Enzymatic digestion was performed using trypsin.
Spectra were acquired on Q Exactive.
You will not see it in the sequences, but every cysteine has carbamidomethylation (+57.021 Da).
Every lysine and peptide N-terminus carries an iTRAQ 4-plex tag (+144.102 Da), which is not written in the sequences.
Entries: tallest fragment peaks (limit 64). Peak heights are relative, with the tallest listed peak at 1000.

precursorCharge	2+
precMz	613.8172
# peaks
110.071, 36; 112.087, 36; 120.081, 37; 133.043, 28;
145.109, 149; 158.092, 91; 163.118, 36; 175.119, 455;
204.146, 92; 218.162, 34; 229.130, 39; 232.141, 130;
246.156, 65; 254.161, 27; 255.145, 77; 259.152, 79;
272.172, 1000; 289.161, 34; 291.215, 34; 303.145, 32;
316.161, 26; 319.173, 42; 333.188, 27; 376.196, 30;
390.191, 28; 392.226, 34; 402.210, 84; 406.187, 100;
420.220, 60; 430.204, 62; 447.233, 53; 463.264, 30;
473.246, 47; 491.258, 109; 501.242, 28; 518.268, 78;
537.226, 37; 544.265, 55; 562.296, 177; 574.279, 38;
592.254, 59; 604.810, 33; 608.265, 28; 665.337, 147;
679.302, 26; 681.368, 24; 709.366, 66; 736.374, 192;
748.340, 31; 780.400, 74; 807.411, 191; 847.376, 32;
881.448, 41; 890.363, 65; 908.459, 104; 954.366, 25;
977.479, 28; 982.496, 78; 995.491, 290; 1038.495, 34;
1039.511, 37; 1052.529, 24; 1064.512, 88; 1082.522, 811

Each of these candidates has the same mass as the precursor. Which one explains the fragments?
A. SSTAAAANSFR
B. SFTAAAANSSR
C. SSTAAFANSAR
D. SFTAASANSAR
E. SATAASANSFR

C

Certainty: high, 99%
Labelled peaks:
imm. R-NH3	112.087
imm. F	120.081
whole tag	145.109
y1-NH3	158.092
y1	175.119
a1	204.146
y2-NH3	229.130
b1	232.141
y2	246.156
y3-NH3	316.161
b2	319.173
y3	333.188
a3	392.226
b3-H2O	402.210
b3	420.220
y4-NH3	430.204
y4	447.233
a4	463.264
b4-H2O	473.246
b4	491.258
y5-NH3	501.242
y5	518.268
b5	562.296
parent-H2O++	604.810
y6	665.337
a6	681.368
b6	709.366
y7	736.374
b7	780.400
y8	807.411
y9	908.459
y10-H2O	977.479
y10	995.491